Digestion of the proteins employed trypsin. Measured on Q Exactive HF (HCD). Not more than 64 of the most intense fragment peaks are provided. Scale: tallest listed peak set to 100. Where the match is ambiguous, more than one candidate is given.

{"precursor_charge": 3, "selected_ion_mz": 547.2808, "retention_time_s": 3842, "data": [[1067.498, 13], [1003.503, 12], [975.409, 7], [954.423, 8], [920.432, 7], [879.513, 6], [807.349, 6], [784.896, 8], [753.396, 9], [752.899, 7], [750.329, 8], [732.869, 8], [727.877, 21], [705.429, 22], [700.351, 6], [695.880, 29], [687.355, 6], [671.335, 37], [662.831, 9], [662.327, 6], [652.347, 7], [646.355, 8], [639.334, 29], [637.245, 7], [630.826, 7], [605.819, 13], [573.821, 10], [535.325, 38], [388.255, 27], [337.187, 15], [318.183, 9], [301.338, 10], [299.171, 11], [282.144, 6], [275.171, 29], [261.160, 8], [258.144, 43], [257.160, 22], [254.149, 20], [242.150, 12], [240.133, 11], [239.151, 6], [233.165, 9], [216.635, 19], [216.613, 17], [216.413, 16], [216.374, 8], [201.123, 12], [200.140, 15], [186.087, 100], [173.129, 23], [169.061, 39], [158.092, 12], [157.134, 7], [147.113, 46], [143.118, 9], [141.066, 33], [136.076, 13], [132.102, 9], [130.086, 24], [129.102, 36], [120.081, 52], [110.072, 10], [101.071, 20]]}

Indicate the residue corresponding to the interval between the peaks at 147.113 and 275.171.
The residue matching the gap of 128.058 is glutamine (Q), residue mass 128.059.

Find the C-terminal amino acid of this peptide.
Lysine, K.

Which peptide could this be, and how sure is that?
ANIMRM(+15.99)SDGLFLQK [95%]

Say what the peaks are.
{"101.07": "immonium Q", "120.08": "immonium F", "129.10": "y1-H2O", "130.09": "y1-NH3", "147.11": "y1", "158.09": "a2", "169.06": "b2-NH3", "186.09": "b2", "233.17": "int(LF-CO)", "242.15": "int(LQ)", "257.16": "y2-H2O", "258.14": "y2-NH3", "261.16": "int(LF)", "275.17": "y2", "282.14": "b3-NH3", "299.17": "b3", "318.18": "int(GLF)", "388.26": "y3", "535.33": "y4", "605.82": "y10^2+", "639.33": "y11-CH4SO^2+", "662.33": "y11-H2O^2+", "662.83": "y11-H2O^2+ 13C", "671.34": "y11^2+", "695.88": "y12-CH4SO^2+", "705.43": "y6", "727.88": "y12^2+", "752.90": "y13-CH4SO^2+", "753.40": "y13-CH4SO^2+ 13C", "784.90": "y13^2+", "975.41": "b9-NH3"}

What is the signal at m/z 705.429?
The ion at m/z 705.429 is y6, corresponding to the last 6 residues (GLFLQK), charge 1+.

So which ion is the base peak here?
m/z 186.087 represents b2, namely the first 2 residues (AN), charge 1+.